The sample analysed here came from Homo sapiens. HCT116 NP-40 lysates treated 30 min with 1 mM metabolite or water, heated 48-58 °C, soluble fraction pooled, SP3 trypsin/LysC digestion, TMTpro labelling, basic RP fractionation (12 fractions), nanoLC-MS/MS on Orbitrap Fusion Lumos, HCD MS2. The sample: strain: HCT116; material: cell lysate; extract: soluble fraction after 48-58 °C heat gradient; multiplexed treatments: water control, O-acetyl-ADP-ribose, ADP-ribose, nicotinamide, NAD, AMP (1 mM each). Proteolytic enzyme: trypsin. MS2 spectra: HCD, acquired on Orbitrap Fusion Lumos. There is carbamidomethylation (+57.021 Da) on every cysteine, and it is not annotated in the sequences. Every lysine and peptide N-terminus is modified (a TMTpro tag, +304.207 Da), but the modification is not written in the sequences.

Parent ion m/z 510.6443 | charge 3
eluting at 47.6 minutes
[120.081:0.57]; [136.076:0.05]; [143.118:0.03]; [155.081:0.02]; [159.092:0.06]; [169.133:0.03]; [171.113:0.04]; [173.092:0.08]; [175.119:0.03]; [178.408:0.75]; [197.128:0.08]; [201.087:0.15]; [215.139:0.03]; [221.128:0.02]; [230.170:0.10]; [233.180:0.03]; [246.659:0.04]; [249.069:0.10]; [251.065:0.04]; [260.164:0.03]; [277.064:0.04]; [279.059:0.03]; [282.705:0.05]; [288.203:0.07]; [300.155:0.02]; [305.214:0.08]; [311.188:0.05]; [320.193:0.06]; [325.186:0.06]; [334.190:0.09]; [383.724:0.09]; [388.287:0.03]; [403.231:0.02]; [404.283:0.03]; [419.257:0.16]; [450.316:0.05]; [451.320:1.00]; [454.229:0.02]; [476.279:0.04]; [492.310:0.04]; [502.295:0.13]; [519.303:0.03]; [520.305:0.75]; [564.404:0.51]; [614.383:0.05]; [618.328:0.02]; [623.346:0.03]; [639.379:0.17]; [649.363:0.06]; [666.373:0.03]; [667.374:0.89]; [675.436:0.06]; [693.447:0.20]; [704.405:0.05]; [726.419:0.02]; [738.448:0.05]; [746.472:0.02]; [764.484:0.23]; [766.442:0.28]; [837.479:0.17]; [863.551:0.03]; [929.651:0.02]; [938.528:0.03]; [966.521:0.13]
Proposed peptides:
1. NTFVAELK (prob. 99%)
Explained intensity: 72%
Cleavages seen: 7 of 7
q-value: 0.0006
From protein: Malate dehydrogenase, mitochondrial (MDH2, P40926)
Protein's organism: Homo sapiens
Peptide ends: one end was not made by the enzyme
Stretches of unproven order: none
Ions assigned: 451.320 is y1 +K, 564.404 is y2 +L, 282.705 is y2^2+, 693.447 is y3 +E, 764.484 is y4 +A, 863.551 is y5 +V, 419.257 is b1 +N, 520.305 is b2 +T, 667.374 is b3 +F, 766.442 is b4 +V, 837.479 is b5 +A, 966.521 is b6 +E, 675.436 is y3-H2O, 746.472 is y4-H2O, 502.295 is b2-H2O, 649.363 is b3-H2O, 492.310 is a2, 639.379 is a3, 738.448 is a4, 938.528 is a6, 143.118 is internal-VA-CO, 171.113 is internal-VA, 173.092 is internal-AE-CO, 201.087 is internal-AE, 300.155 is internal-VAE, 120.081 is immonium F, 305.214 is tag ion